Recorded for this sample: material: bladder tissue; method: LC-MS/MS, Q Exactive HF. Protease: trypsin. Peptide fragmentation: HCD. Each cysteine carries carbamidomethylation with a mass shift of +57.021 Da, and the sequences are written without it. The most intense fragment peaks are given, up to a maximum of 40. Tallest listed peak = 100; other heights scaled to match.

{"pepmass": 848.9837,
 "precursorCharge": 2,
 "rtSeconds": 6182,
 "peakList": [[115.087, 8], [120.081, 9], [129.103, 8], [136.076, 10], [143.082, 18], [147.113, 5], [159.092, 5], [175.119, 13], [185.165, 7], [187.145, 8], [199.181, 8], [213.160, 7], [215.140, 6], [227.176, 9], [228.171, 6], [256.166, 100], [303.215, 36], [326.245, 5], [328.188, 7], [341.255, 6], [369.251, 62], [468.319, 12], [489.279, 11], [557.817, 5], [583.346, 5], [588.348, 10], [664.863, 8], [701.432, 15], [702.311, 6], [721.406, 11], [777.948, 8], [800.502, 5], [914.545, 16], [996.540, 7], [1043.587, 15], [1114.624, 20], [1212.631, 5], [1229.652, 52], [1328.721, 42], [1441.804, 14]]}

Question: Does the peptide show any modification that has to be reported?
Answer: Yes, it carries carbamylation on the N-terminus.

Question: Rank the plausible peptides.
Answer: (carb)-VIIVDAENVLVADKR
ID confidence: near certain

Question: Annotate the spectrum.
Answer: 256.17 is b2; 369.25 is b3; 1229.65 is y11; 1328.72 is y12; 303.22 is y2; 1114.62 is y10; 143.08 is b1; 914.55 is y8; 1043.59 is y9; 701.43 is y6; 1441.80 is y13; 175.12 is y1; 468.32 is b4; 489.28 is y4; 721.41 is y13²⁺; 588.35 is y5; 227.18 is int(II); 199.18 is int(II-CO); 664.86 is y12²⁺; 115.09 is a1; 777.95 is y14²⁺; 213.16 is int(IV); 328.19 is int(IVD); 185.17 is int(IV-CO); 996.54 is b9; 228.17 is a2; 341.26 is a3; 800.50 is y7; 557.82 is y10²⁺; 583.35 is b5; 1212.63 is y11-NH3; 326.25 is int(IIV)

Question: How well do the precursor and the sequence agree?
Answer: Calculation gives m/z 848.9832, hence an error of +0.5 ppm.